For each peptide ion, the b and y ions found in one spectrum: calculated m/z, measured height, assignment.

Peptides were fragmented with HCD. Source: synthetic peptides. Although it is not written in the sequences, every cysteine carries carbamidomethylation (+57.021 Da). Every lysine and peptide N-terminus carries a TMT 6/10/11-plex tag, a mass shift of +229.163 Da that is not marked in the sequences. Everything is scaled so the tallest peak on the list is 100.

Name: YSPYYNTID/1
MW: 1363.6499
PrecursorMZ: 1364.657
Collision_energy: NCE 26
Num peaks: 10
393.234 20 b1
480.266 50 b2
625.283 3 y5
740.382 37 b4
885.399 29 y7
903.445 53 b5
972.431 18 y8
1017.488 53 b6
1118.536 71 b7
1231.620 100 b8

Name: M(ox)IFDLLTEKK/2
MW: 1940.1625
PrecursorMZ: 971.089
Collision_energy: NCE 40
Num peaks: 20
376.276 66 y1
377.206 57 b1
490.290 15 b2
538.858 9 y5²⁺
595.400 34 y6²⁺
637.358 4 b3
652.913 3 y7²⁺
726.447 9 y8²⁺
733.534 92 y2
752.385 22 b4
782.989 11 y9²⁺
862.576 50 y3
865.469 8 b5
963.624 94 y4
978.553 4 b6
1076.708 53 y5
1189.792 100 y6
1304.819 33 y7
1451.887 39 y8
1564.971 24 y9

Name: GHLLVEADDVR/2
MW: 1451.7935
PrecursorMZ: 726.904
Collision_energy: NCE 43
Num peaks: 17
175.119 31 y1
274.187 100 y2
287.192 16 b1
375.247 2 b5²⁺
389.214 11 y3
424.251 34 b2
439.768 1 b6²⁺
537.335 24 b3
575.278 4 y5
650.419 12 b4
704.321 1 y6
749.487 3 b5
803.389 2 y7
878.530 2 b6
916.473 2 y8
1029.557 1 y9
1179.621 1 b9

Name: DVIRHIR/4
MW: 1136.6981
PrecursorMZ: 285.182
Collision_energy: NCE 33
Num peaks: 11
175.119 39 y1
213.135 9 y3²⁺
288.203 27 y2
291.185 22 y4²⁺
345.197 100 b1
347.727 48 y5²⁺
357.229 5 b4²⁺
397.261 6 y6²⁺
425.262 22 y3
444.266 16 b2
557.350 3 b3

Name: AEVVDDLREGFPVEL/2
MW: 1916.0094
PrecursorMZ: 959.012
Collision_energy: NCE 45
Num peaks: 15
132.102 5 y1
261.145 5 y2
301.207 59 b1
360.213 2 y3
430.250 100 b2
457.266 12 y4
529.318 44 b3
604.334 2 y5
628.387 14 b4
743.414 16 b5
858.441 34 b6
946.499 15 y8
971.525 4 b7
1059.583 12 y9
1174.610 3 y10

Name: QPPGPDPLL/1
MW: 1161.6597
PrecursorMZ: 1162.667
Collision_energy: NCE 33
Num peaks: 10
342.239 7 y3
358.229 31 b1
455.282 9 b2
554.318 2 y5
609.356 4 b4
611.340 2 y6
708.393 12 y7
805.445 100 y8
821.435 17 b6
1031.572 2 b8

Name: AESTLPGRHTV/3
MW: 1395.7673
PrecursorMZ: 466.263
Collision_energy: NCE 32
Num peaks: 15
110.071 2 H immonium
118.086 1 y1
219.134 4 y2
301.207 3 b1
333.688 35 y6²⁺
390.230 2 y7²⁺
430.250 11 b2
517.282 17 b3
521.298 7 b8²⁺
569.315 10 y5
589.828 4 b9²⁺
618.330 77 b4
666.368 100 y6
731.414 9 b5
779.452 3 y7

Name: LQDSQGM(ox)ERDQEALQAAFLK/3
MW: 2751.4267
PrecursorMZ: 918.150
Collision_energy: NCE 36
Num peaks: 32
343.254 41 b1
376.276 75 y1
471.313 22 b2
489.360 44 y2
586.340 100 b3
636.428 44 y3
673.372 12 b4
703.333 9 b10²⁺
707.465 47 y4
778.502 47 y5
801.430 22 b5
809.959 16 y12²⁺
831.883 9 b12²⁺
858.452 12 b6
867.402 6 b13²⁺
874.481 9 y13²⁺
906.561 25 y6
923.944 6 b14²⁺
987.973 9 b15²⁺
1005.487 3 b7
1019.645 16 y7
1023.492 6 b16²⁺
1059.010 6 b17²⁺
1084.054 12 y17²⁺
1090.682 19 y8
1132.544 6 b18²⁺
1134.530 3 b8
1205.597 3 y19²⁺
1219.725 6 y9
1290.631 6 b9
1347.783 12 y10
1462.810 6 y11

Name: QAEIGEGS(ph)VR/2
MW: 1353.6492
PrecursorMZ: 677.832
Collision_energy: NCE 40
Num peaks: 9
175.119 100 y1
274.187 42 y2
358.229 59 b1
429.266 30 b2
558.308 94 b3
671.393 38 b4
728.414 33 b5
857.457 40 b6
914.478 6 b7

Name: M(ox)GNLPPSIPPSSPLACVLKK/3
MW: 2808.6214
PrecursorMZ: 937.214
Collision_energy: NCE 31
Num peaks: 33
376.276 5 y1
377.206 3 b1
423.812 1 y3²⁺
473.347 1 y4²⁺
548.270 5 b3
553.362 2 y5²⁺
588.881 2 y6²⁺
661.354 32 b4
693.949 13 y8²⁺
733.534 4 y2
737.465 4 y9²⁺
758.407 1 b5
780.981 1 y10²⁺
829.507 4 y11²⁺
846.618 4 y3
878.034 100 y12²⁺
934.576 3 y13²⁺
942.492 7 b7
945.686 2 y4
978.092 2 y14²⁺
1026.618 5 y15²⁺
1055.576 33 b8
1075.145 42 y16²⁺
1105.717 5 y5
1131.687 1 y17²⁺
1176.754 4 y6
1217.684 3 b19²⁺
1386.891 7 y8
1423.745 1 b12
1473.923 2 y9
1560.955 1 y10
1658.008 5 y11
1755.060 8 y12

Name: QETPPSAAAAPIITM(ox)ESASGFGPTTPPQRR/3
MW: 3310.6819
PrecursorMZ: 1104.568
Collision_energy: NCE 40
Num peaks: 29
120.081 2 F immonium
175.119 38 y1
327.196 9 y5²⁺
331.220 3 y2
358.229 52 b1
377.720 3 y6²⁺
459.279 31 y3
476.770 5 y8²⁺
487.271 89 b2
505.281 8 y9²⁺
578.815 4 y10²⁺
588.319 100 b3
607.325 9 y11²⁺
650.841 5 y12²⁺
653.384 20 y5
685.372 5 b4
686.360 7 y13²⁺
729.876 15 y14²⁺
754.432 6 y6
794.397 5 y15²⁺
869.457 12 b6
940.494 23 b7
1009.554 4 y9
1011.531 23 b8
1082.568 35 b9
1153.605 54 b10
1300.676 8 y12
1363.742 5 b12
1458.745 4 y14

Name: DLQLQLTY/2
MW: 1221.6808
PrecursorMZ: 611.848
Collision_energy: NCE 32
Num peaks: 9
182.081 17 y1
283.129 23 y2
345.197 3 b1
458.281 11 b2
586.340 84 b3
699.424 58 b4
827.482 100 b5
940.567 28 b6
1041.614 2 b7

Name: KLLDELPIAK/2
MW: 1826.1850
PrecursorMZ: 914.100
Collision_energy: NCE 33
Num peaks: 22
376.276 61 y1
447.313 58 y2
529.337 5 b5²⁺
585.879 19 b6²⁺
587.428 41 b1
634.405 12 b7²⁺
657.450 100 y4
690.947 12 b8²⁺
700.512 23 b2
726.466 14 b9²⁺
770.534 28 y5
813.596 17 b3
899.576 64 y6
928.623 85 b4
1014.603 19 y7
1057.666 42 b5
1127.687 17 y8
1170.750 55 b6
1240.771 20 y9
1267.803 6 b7
1380.887 20 b8
1451.924 16 b9

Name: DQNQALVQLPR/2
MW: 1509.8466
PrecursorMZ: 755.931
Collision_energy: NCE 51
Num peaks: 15
175.119 60 y1
272.172 43 y2
345.197 100 b1
385.256 7 y3
473.256 61 b2
513.314 5 y4
587.299 68 b3
612.383 4 y5
715.357 92 b4
725.467 2 y6
786.394 66 b5
796.504 2 y7
899.478 14 b6
998.547 1 b7
1166.664 1 y10